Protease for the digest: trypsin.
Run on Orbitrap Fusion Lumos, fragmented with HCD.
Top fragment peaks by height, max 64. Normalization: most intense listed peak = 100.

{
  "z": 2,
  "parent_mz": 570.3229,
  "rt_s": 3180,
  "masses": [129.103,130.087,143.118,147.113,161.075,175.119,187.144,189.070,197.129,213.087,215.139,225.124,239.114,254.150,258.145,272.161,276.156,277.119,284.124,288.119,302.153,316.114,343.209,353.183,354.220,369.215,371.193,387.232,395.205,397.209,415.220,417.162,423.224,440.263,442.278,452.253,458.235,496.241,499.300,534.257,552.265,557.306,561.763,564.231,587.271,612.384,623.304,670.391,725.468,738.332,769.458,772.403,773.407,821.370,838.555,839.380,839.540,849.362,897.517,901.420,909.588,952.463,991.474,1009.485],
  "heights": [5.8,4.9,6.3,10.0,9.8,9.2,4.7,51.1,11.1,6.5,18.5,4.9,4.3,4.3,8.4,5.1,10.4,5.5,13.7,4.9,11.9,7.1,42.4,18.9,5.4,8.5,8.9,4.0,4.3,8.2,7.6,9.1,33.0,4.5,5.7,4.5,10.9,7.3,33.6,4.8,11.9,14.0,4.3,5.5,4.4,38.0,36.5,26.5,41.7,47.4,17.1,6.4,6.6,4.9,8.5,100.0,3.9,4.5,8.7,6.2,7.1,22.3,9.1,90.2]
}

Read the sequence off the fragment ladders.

A neutral mass of 1138.631 Da follows from the precursor at m/z 570.3229 with charge 2+.

The y series is read from the C-terminus and starts from water plus a proton (19.018):
y1 175.119: +156.101 = R
y3 343.209: +168.090 = tentatively A + P, order unknown
y4 458.235: +115.026 = D
y5 557.306: +99.071 = V
y6 670.391: +113.085 = L/I
y7 769.458: +99.067 = V
y8 897.517: +128.059 = Q
From the final y ion to the whole peptide (MH+): 242.12 = tentatively E + L/I, or K + N, order unknown

Combined: {242.12}QVLVD{168.090}R. These steps give only the mass of each gap. Any L could be I.

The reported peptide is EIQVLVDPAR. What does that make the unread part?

242.12 = EI (calculated 242.127)
168.090 = PA (calculated 168.090)
Whole peptide: calculated 1138.635 Da, measured 1138.631.

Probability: 0.99
Peak labels:
  343.209 y3
  670.391 y6
  353.183 b3-H2O
  215.139 a2
  769.458 y7
  557.306 y5
  458.235 y4
  175.119 y1
  371.193 b3
  897.517 y8
  225.124 b2-H2O
  452.253 b4-H2O
Probable second peptide in the scan: MGLTDAEFEK (2+, m/z 570.77): y1 147.113, b2 189.070, y2 276.156, b3 302.153, y3 423.224, y4 552.265, y5 623.304, y6 738.332, y7 839.380, y8 952.463, y9 1009.485